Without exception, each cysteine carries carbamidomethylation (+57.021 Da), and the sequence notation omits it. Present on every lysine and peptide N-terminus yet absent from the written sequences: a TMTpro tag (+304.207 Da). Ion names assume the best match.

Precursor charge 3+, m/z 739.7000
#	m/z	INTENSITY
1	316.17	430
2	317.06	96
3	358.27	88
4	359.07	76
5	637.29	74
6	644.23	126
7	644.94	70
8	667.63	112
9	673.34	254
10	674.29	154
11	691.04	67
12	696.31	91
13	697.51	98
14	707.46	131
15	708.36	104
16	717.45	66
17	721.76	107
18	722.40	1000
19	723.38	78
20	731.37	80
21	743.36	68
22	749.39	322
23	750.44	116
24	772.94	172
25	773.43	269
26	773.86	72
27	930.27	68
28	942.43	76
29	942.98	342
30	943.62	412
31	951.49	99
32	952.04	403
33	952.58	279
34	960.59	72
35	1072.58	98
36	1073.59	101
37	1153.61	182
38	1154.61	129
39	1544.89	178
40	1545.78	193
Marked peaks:
y(3): 316.17
b(4): 749.39
y(6): 673.34
b(11) M+1: 1545.78
b(11): 1544.89
b(11)++: 772.94
b(9)++: 644.23
b(4) M+1: 750.44
b(14)++: 951.49
b(7): 1072.58
b(4)-H2O: 731.37
y(8): 930.27
Best candidate: DTDIPLLNTQEPMEPAE
Confidence: 0.90
Lower-ranked matches: none
Calculated mass: 2216.0843 Da | Precursor error: -2.8 ppm | Matched intensity: 31% | Cleavages seen: 5 of 16 | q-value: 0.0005 | Species: Homo sapiens | Order not fixed by the main ion series: D1-I4, P5-L7, N8-T9, Q10-E11, P12-E14, P15-E17

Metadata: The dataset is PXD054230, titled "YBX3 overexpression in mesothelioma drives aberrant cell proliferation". Organism of origin: Homo sapiens. Sample details: material: cultured cells; extract: OOPS interface (RNA-bound proteins); mixed conditions: mesothelioma patient-derived cell lines 7T, 8T, 13T and healthy primary control cells. Digestion of the proteins employed trypsin. Peptides were fragmented with CID and the spectra were recorded on Orbitrap Fusion Lumos. Fragments were measured at unit resolution, so match them within 0.5 m/z.